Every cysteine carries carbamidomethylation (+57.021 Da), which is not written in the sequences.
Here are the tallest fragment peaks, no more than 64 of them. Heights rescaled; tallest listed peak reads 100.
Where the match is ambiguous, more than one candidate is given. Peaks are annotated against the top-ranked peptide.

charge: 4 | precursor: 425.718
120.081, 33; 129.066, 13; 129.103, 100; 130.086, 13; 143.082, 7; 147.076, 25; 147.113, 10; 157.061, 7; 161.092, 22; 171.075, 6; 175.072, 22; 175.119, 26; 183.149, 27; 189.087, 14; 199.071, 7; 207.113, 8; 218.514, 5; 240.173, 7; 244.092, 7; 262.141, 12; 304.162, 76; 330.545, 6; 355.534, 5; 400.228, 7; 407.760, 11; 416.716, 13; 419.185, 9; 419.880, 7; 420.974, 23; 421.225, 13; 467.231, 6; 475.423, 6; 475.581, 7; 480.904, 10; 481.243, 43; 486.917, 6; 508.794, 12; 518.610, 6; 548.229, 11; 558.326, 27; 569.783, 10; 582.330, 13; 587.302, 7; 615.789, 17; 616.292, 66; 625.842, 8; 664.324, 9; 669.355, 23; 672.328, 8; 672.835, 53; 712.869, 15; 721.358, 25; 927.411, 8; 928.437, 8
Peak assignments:
y1 +K	147.113
y2 +D	262.141
y5 +PAK	558.326
y7^2+ +KK	407.760
y9^2+ +SD	508.794
y10^2+ +F	582.330
y11^2+ +S	625.842
y12^2+ +S	669.355
y13^2+ +S	712.869
y13^3+	475.581
b2 +TS	189.087
y1-18	129.103
y1-17	130.086
b2-18	171.075
a2	161.092
F immonium	120.081
Proposed sequence: TSSSSSFSDKKPAKDK (prob. 0.99)
Theoretical neutral mass: 1698.8424 Da
Bonds covered: 10 of 15
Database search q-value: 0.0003
From protein: Protein ENL (MLLT1, Q03111)
Protein's organism: Homo sapiens
Precursor neutral mass: 1698.843 Da
Stretches of unproven order: T1-S2, S8-D9, P12-K14

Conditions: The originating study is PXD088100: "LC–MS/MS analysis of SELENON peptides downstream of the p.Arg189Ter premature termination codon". Species sampled: Homo sapiens. The sample: strain: HEK293; material: cultured cells; genotype: expressing SELENON R189* nonsense variant (FLAG-tagged); treatment: sodium selenite; dose: 1 µM; extract: FLAG immunoprecipitation, gel-separated. Digestion: trypsin. The instrument in this experiment was Q Exactive; ions were fragmented by HCD.